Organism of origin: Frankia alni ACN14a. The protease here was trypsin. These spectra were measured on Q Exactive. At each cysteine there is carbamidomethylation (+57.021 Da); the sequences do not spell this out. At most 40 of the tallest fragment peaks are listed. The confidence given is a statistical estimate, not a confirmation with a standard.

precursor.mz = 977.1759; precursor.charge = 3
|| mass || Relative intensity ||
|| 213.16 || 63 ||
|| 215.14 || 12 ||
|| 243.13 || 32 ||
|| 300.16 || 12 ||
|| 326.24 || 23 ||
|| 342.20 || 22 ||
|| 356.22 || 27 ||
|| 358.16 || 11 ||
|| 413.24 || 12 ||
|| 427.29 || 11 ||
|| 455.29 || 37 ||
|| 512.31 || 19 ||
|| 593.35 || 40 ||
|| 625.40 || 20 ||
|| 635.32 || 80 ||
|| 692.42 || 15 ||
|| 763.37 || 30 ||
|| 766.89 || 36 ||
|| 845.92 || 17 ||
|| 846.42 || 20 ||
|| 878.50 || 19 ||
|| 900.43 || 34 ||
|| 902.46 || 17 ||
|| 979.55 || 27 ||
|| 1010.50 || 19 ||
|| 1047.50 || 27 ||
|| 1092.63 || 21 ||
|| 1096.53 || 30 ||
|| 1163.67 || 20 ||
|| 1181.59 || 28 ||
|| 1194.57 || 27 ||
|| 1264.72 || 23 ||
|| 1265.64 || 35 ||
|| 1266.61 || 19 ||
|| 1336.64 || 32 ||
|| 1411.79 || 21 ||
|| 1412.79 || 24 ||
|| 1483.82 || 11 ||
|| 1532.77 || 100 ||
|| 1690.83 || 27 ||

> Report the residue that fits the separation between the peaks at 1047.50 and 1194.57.
gap=147.07; residue=phenylalanine (F); residue mass=147.07

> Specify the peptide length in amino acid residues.
27 amino acid residues.

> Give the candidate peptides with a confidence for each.
1. VLIELGLGDSELGTPVAAFFHQPSFER - 99%

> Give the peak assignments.
b2	213.16
ELG internal	300.16
b3	326.24
LIE internal	356.22
IELG internal	413.24
a4	427.29
b4	455.29
b6	625.40
y5	635.32
y6	763.37
y13 2+	766.89
y15 2+	845.92
y15 2+ 13C	846.42
y7	900.43
y16 2+	902.46
b10-H2O	979.55
y18 2+	1010.50
y8	1047.50
y20 2+	1096.53
y22 2+	1181.59
y9	1194.57
y11	1336.64
y13	1532.77
y15	1690.83
Probable second peptide in the scan: ELDLAFTALTWVPLHAR/2 at m/z 977.04, with b2 243.13, b3 358.16, y5 593.35, y6 692.42, y7 878.50, y9 1092.63, y10 1163.67, y11 1264.72, y12 1411.79